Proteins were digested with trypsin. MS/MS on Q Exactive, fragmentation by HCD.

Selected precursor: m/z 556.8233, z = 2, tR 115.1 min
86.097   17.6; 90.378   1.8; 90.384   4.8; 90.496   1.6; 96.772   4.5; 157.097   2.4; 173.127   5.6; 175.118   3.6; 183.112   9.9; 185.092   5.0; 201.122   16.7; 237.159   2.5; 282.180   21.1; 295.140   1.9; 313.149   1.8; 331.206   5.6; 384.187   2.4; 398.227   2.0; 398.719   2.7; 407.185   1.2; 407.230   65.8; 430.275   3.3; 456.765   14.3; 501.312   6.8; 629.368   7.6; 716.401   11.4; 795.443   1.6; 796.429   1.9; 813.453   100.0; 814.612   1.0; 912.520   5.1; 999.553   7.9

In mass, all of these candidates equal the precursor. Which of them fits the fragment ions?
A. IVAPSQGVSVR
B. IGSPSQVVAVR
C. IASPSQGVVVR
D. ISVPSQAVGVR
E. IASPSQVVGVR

D, that is, ISVPSQAVGVR. Ion matches (b and y): 2 for A, 2 for B, 2 for C, 12 for D and 4 for E.

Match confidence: 99%
Annotated peaks:
86.10: immonium L/I
157.10: int VG
173.13: a2
175.12: y1
183.11: b2-H2O
185.09: int PS
201.12: b2
282.18: b3-H2O
295.14: int PSQ-H2O
313.15: int PSQ
331.21: y3
384.19: int PSQA
398.23: y8-H2O²⁺
398.72: y8-NH3²⁺
407.23: y8²⁺
430.28: y4
456.77: y9²⁺
501.31: y5
629.37: y6
716.40: y7
795.44: y8-H2O
796.43: y8-NH3
813.45: y8
912.52: y9
999.55: y10